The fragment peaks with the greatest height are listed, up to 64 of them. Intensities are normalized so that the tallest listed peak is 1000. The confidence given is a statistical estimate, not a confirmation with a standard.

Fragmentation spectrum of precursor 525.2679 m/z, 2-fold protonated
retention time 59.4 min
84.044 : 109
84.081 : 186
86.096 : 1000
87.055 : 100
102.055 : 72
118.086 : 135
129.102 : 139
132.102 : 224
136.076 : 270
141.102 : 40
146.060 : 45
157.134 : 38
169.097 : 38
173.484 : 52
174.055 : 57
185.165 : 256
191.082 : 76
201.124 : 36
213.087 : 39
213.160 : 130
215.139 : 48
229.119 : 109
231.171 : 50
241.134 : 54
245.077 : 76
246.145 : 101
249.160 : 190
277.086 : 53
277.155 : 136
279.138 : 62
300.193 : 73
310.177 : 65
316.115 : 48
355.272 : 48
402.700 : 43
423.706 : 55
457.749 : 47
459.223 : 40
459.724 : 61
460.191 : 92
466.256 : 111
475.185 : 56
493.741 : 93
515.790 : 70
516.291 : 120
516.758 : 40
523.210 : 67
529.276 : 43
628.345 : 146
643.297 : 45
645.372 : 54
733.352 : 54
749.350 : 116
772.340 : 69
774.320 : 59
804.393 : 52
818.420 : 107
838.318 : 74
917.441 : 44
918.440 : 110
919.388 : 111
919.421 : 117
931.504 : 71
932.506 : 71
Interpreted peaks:
m/z 84.044: imm E-H2O
m/z 86.096: imm L/I
m/z 87.055: imm N
m/z 102.055: imm E
m/z 132.102: y1+
m/z 136.076: imm Y
m/z 229.119: y2-NH3+
m/z 246.145: y2+
m/z 249.160: a2+
m/z 277.155: b2+
m/z 516.758: parent-NH3++
m/z 733.352: b6+
m/z 804.393: b7+
m/z 918.440: b8+
Candidates:
#1 YLVENNANI 95%
Molecular formula: C46H72N12O16
Calculated mass: 1048.5189 Da
Mass error: +2.2 ppm
Intensity explained: 40%
Bond coverage: 4 of 8
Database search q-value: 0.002
Source protein: Protein fem-1 homolog B (FEM1B, Q9UK73)
Measured neutral mass: 1048.521 Da
Stretches of unproven order: Y1-L2, V3-N6
Probably co-isolated: VLDEADEM[Oxidation]L (2+), giving b2+ 213.160, y2+ 279.138, y4+ 523.210, b6+ 643.297, b7+ 772.340, y7+ 838.318

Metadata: The sample analysed here came from Homo sapiens. Conditions of this sample: run type: fraction series; strain: SK-N-MC expressing HLA-A*02:01; material: cells; health: Ewing sarcoma; treatment: interferon gamma; dose: 100 IU/mL; time: 24 h; extract: HLA class I peptides (bb7.2 immunoprecipitation); fraction: 5. No enzymatic digestion preceded the measurement of these peptides. The peptide ions were fragmented by HCD; the mass spectrometer was Orbitrap Fusion.